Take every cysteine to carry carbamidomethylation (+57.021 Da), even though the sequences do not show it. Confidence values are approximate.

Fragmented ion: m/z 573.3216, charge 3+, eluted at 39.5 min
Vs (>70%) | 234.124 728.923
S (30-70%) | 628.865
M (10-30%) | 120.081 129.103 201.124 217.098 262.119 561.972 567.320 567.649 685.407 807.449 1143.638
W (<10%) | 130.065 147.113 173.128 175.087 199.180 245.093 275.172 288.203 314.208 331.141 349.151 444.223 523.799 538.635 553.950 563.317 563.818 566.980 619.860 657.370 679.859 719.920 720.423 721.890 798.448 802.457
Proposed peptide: NFSILPSQDKSILQK (0.99)
Mods: none
Elemental formula: C77H128N20O24
Monoisotopic mass: 1716.9410 Da
Mass error: +1.1 ppm
Cleavages seen: 8 of 14
Neutral mass: 1716.943 Da
Order taken from the database: S7-L13
Peak labels: 120.081 (F immonium) | 129.103 (y1-H2O) | 147.113 (y1) | 173.128 (SI-CO internal) | 201.124 (SI internal) | 234.124 (a2) | 245.093 (b2-NH3) | 262.119 (b2) | 275.172 (y2) | 314.208 (SIL internal) | 331.141 (b3-H2O) | 349.151 (b3) | 444.223 (b4-H2O) | 523.799 (y9^2) | 563.317 (y10-H2O^2) | 563.818 (y10-H2O^2 iso1) | 567.320 (precursor-H2O^3) | 567.649 (precursor-NH3^3) | 619.860 (y11-H2O^2) | 628.865 (y11^2) | 685.407 (y12^2) | 719.920 (y13-H2O^2) | 720.423 (y13-H2O^2 iso1) | 728.923 (y13^2) | 802.457 (y14^2) | 1143.638 (y10)

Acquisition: The sample: run type: standard. Fragmentation was carried out by HCD. Origin: chemical peptide synthesis.